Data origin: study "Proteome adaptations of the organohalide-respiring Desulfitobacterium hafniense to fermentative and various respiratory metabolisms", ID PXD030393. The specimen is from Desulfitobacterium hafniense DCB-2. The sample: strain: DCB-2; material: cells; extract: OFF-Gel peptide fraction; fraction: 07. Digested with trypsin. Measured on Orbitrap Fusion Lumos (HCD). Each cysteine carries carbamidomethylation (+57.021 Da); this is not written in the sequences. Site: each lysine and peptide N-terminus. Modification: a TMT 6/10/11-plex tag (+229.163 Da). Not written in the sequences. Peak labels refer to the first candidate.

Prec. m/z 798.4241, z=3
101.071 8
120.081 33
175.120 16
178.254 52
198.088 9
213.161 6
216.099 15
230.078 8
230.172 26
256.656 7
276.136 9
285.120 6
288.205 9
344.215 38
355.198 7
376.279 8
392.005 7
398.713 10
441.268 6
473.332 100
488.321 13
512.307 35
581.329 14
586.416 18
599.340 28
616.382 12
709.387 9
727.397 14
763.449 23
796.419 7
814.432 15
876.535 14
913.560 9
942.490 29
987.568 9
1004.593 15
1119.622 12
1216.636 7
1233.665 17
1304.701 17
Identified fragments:
| m/z | ion |
|---|---|
| 175.120 | y(1) |
| 288.205 | y(2) |
| 488.321 | y(4) |
| 616.382 | y(5) |
| 763.449 | y(6) |
| 876.535 | y(7) |
| 1004.593 | y(8) |
| 1119.622 | y(9) |
| 1233.665 | y(10) |
| 1304.701 | y(11) |
| 344.215 | b(1) |
| 441.268 | b(2) |
| 512.307 | b(3) |
| 599.340 | b(4) |
| 727.397 | b(5) |
| 814.432 | b(6) |
| 942.490 | b(7) |
| 987.568 | y(8)-NH3 |
| 1216.636 | y(10)-NH3 |
| 581.329 | b(4)-H2O |
| 709.387 | b(5)-H2O |
| 796.419 | b(6)-H2O |
| 198.088 | int(SQ-H2O) |
| 216.099 | int(SQ) |
| 230.078 | int(ND) |
| 276.136 | int(QF) |
| 101.071 | imm. Q |
| 120.081 | imm. F |
| 230.172 | whole tag |
Candidates:
1) NPASQSQFANDQLFQSLLR - confident, 99%
PTMs: only the fixed ones; Molecular formula: C102[13C]4H166N29[15N]O33; Mass error: +7.0 ppm; Share of listed intensity explained: 67%; Organism: Desulfitobacterium hafniense; Precursor neutral mass: 2392.250 Da; Stretches of unproven order: S16-L17